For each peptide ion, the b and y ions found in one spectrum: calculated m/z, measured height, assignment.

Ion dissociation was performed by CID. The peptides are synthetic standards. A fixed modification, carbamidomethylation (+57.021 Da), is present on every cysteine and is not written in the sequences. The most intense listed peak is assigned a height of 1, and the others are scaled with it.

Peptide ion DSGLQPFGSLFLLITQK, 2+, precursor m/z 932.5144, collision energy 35
373.172  0.14 (b4)
376.219  0.22 (y3)
488.315  0.06 (y8++)
489.303  0.13 (y4)
501.230  0.33 (b5)
560.342  0.19 (y10++)
598.283  0.06 (b6)
602.387  0.15 (y5)
682.403  0.07 (y12++)
715.471  0.09 (y6)
745.352  0.16 (b7)
746.432  0.16 (y13++)
802.373  0.22 (b8)
831.485  0.06 (y15++)
862.540  0.12 (y7)
875.001  0.06 (y16++)
889.405  0.13 (b9)
975.624  0.03 (y8)
1002.489  0.03 (b10)
1062.656  0.05 (y9)
1119.677  0.12 (y10)
1149.557  0.09 (b11)
1262.642  0.06 (b12)
1266.746  0.06 (y11)
1363.798  1.00 (y12)
1375.726  0.07 (b13)
1488.810  0.11 (b14)
1491.857  0.06 (y13)
1589.857  0.01 (b15)
1604.941  0.02 (y14)
1661.963  0.01 (y15)
1717.916  0.02 (b16)

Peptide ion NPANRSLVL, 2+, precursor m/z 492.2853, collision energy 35
212.103  0.04 (b2)
231.170  0.12 (y2)
277.146  0.01 (b5++)
283.140  0.03 (b3)
294.197  0.01 (y5++)
320.662  0.01 (b6++)
344.254  0.01 (y3)
351.219  0.01 (y6++)
377.204  0.12 (b7++)
386.737  0.02 (y7++)
397.183  0.01 (b4)
426.738  1.00 (b8++)
431.286  0.01 (y4)
435.264  0.21 (y8++)
553.284  0.04 (b5)
587.388  0.02 (y5)
640.316  0.03 (b6)
701.430  0.11 (y6)
753.400  0.28 (b7)
772.468  0.05 (y7)
852.469  0.11 (b8)
869.520  0.01 (y8)

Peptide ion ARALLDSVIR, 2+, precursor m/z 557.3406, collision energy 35
175.119  0.07 (y1)
228.146  0.04 (b2)
263.179  0.01 (b5++)
288.203  0.02 (y2)
295.169  0.01 (y5++)
299.183  0.01 (b3)
364.208  0.01 (b7++)
387.271  0.01 (y3)
408.253  0.01 (y7++)
412.267  0.02 (b4)
413.743  0.01 (b8++)
443.771  0.01 (y8++)
470.285  0.01 (b9++)
474.303  1.00 (y4)
521.822  0.02 (y9++)
525.351  0.05 (b5)
589.330  0.09 (y5)
640.378  0.97 (b6)
702.414  0.11 (y6)
727.410  0.05 (b7)
815.499  0.08 (y7)
826.478  0.17 (b8)
886.536  0.25 (y8)
939.562  0.18 (b9)